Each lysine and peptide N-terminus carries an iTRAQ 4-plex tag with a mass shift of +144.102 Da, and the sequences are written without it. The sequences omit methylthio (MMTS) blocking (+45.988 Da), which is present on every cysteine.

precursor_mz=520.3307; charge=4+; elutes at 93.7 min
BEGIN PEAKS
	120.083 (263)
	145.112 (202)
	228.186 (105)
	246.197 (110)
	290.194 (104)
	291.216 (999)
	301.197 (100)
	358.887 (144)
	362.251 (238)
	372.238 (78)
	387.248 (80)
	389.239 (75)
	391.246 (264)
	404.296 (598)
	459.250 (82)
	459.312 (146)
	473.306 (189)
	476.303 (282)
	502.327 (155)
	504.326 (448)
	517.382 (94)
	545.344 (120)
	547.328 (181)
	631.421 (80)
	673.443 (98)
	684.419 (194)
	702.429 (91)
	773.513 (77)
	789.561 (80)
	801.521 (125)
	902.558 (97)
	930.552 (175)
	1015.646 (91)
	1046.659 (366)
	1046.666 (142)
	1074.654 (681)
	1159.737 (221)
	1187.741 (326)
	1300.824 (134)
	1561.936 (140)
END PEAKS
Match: QKKQEIIFNILK, 99%
Modifications: only the fixed ones
Elemental formula: C86[13C]12H168N22[15N]4O22
Calculated mass: 2077.3111 Da
Cleavages seen: 8 of 11
Species: Acidithiobacillus ferrooxidans
Precursor neutral mass: 2077.294 Da
Ion assignments:
  291.216 y1
  404.296 y2
  517.382 y3
  631.421 y4
  473.306 b4²⁺
  1074.654 b5
  358.887 b5³⁺
  1187.741 b6
  1300.824 b7
  1561.936 b9
  789.561 a3
  1046.659 a5
  120.083 F immonium

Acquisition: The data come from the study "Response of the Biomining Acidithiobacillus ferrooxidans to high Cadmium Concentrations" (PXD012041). The sample was obtained from Acidithiobacillus ferrooxidans ATCC 53993. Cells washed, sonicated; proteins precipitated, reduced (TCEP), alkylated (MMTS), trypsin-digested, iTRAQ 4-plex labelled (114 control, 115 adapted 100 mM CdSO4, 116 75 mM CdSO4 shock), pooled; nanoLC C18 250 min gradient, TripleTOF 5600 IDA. Sample conditions: strain: ATCC 53993; material: cells; itraq mix: control (114), adapted to 100 mM CdSO4 (115), 60 min shock in 75 mM CdSO4 (116). The sample was digested using trypsin. MS used: TripleTOF 5600.